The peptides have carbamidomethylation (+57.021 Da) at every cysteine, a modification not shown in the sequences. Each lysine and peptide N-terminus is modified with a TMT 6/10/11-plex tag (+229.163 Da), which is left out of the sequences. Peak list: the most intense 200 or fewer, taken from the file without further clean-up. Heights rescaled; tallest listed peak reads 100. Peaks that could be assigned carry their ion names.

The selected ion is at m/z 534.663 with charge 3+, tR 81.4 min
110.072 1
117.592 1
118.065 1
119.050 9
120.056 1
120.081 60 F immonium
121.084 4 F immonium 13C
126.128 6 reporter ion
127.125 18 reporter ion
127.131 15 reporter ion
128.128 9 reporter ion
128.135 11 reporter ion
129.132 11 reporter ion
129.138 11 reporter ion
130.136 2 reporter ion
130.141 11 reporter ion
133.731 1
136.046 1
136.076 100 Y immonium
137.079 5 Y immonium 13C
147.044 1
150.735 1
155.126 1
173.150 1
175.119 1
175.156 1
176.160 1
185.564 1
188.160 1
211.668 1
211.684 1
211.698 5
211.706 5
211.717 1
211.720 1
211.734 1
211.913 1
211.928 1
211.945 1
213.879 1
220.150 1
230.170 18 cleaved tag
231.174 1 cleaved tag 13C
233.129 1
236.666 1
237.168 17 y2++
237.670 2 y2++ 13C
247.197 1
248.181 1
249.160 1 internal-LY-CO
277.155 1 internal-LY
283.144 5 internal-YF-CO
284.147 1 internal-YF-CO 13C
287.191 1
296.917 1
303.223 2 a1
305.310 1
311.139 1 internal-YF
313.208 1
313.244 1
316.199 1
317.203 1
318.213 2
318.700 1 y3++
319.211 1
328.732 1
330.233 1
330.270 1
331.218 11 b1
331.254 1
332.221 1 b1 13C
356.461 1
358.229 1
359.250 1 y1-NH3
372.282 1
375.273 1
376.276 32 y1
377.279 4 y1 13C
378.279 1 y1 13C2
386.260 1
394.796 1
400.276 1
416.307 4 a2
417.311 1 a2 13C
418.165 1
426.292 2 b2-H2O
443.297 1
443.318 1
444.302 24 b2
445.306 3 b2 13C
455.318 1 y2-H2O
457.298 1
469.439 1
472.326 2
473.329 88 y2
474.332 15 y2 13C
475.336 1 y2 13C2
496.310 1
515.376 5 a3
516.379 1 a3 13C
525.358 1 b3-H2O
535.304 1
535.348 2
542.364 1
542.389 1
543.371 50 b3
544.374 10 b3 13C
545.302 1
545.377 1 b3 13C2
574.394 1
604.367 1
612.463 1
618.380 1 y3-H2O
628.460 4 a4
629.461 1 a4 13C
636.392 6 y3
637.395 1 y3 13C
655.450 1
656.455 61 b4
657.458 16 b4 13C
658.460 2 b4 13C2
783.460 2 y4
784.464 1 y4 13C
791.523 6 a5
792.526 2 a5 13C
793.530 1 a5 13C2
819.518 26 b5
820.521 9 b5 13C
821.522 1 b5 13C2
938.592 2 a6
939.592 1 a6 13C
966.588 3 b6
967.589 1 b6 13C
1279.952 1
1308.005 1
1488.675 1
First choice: TIVLYFYPK [almost certain]
Matched intensity: 92%
Species: Synechococcus elongatus
Order not fixed by the main ion series: none

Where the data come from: Source species: Synechococcus elongatus PCC 7942 = FACHB-805. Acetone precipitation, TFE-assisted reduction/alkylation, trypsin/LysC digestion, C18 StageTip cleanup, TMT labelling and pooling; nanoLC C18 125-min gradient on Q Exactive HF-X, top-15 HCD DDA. Conditions of this sample: strain: PCC 7942; method: TMT labelling, nanoLC-MS/MS Q Exactive HF-X, HCD DDA; mixed conditions: uninduced, 2 h induced, 4 h induced degron system (3 replicates each). Protease used: trypsin.